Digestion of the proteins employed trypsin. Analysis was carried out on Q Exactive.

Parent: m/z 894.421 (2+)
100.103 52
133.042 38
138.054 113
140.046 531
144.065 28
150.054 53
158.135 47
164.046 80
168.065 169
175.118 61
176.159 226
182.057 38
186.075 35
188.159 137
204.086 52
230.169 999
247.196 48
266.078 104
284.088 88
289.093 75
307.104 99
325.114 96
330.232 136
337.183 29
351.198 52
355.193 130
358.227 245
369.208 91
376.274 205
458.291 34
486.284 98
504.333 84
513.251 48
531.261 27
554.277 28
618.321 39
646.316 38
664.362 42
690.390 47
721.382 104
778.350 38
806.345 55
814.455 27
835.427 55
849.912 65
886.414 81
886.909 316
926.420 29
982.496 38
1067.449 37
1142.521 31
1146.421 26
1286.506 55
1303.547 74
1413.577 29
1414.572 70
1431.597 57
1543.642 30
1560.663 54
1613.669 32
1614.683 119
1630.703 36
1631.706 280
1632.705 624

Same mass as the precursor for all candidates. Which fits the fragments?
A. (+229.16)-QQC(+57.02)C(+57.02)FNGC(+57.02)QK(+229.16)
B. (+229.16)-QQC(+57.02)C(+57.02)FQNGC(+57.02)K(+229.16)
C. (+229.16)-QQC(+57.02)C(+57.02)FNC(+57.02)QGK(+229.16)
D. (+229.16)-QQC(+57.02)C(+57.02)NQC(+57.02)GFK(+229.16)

Choice A, (+229.16)-QQC(+57.02)C(+57.02)FNGC(+57.02)QK(+229.16).

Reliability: near certain, 99%
Annotated peaks: 133.04 (immonium C(cam)), 230.17 (whole tag), 330.23 (a1), 358.23 (b1), 376.27 (y1), 458.29 (a2), 486.28 (b2), 504.33 (y2), 618.32 (a3), 646.32 (b3), 664.36 (y3), 721.38 (y4), 778.35 (a4), 806.35 (b4), 835.43 (y5), 982.50 (y6), 1067.45 (b6), 1142.52 (y7), 1413.58 (y9-NH3)